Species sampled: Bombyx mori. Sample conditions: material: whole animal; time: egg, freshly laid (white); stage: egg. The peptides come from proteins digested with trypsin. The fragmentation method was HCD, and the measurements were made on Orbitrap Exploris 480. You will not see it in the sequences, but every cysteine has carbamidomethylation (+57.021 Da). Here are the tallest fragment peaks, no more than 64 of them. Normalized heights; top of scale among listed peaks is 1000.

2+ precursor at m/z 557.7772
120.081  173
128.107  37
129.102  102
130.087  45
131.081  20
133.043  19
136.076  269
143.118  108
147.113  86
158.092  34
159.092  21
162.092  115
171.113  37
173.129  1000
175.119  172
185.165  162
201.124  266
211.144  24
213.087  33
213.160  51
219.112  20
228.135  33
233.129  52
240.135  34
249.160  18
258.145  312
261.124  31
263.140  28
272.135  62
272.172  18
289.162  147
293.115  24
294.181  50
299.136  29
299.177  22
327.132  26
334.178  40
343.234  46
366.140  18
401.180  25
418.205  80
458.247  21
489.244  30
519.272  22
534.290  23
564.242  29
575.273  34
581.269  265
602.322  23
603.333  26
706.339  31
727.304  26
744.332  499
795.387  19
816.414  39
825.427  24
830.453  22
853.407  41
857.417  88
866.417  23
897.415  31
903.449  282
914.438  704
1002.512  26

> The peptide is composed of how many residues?
A total of 9 residues.

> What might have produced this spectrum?
SLGLYYENR
How sure: fairly confident, 90%

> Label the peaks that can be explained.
{"y1": 175.119, "y2": 289.162, "y3": 418.205, "y4": 581.269, "y5": 744.332, "y6": 857.417, "y7": 914.438, "b2": 201.124, "b3": 258.145, "b5": 534.290, "y1-NH3": 158.092, "y2-NH3": 272.135, "y3-NH3": 401.180, "y4-NH3": 564.242, "y5-NH3": 727.304, "y7-NH3": 897.415, "b3-H2O": 240.135, "a2": 173.129, "internal-LG-CO": 143.118, "internal-LG": 171.113, "internal-YE": 293.115, "internal-YY": 327.132, "internal-GLY": 334.178, "Imm-Y": 136.076}

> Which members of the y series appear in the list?
y1, y2, y3, y4, y5, y6 and y7.